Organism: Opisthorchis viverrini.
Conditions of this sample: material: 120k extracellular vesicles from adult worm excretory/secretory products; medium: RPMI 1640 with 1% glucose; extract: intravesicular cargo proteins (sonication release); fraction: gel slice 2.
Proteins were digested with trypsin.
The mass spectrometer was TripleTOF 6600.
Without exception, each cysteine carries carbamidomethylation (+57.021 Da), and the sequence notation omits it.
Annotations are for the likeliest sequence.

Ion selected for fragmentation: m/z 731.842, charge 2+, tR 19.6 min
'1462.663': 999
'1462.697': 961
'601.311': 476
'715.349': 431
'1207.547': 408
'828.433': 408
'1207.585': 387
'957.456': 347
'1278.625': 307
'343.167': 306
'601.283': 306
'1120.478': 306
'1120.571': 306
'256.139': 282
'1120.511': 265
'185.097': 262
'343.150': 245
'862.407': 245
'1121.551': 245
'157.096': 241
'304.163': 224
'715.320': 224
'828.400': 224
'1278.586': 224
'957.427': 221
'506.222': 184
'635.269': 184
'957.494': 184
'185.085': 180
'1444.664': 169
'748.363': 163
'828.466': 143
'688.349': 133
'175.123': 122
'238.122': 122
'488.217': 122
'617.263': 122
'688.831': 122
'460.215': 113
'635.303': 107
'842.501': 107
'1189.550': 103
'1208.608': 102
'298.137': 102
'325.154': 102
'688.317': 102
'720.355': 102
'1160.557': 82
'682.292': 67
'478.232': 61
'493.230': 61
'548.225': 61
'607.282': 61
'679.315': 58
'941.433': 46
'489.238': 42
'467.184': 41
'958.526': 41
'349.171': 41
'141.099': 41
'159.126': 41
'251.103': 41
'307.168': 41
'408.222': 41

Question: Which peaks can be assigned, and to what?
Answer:
175.123	y1 +R
304.163	y2 +E
601.283	y5 +PAE
715.349	y6 +N
828.433	y7 +L
957.456	y8 +E
1120.511	y9 +Y
1207.547	y10 +S
1278.586	y11 +A
688.317	y12^2 +P
185.097	b2 +SP
256.139	b3 +A
343.167	b4 +S
506.222	b5 +Y
635.269	b6 +E
748.363	b7 +L
862.407	b8 +N
349.171	y6-18^2
1189.550	y10-18
679.315	y12-18^2
238.122	b3-18
325.154	b4-18
488.217	b5-18
617.263	b6-18
941.433	b9-18
157.096	a2
478.232	a5
607.282	a6
720.355	a7
1462.697	precursor
251.103	internal SY
298.137	internal PAE
493.230	internal SYEL

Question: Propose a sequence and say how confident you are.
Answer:
1) SPASYELNPAEER: very high, 99%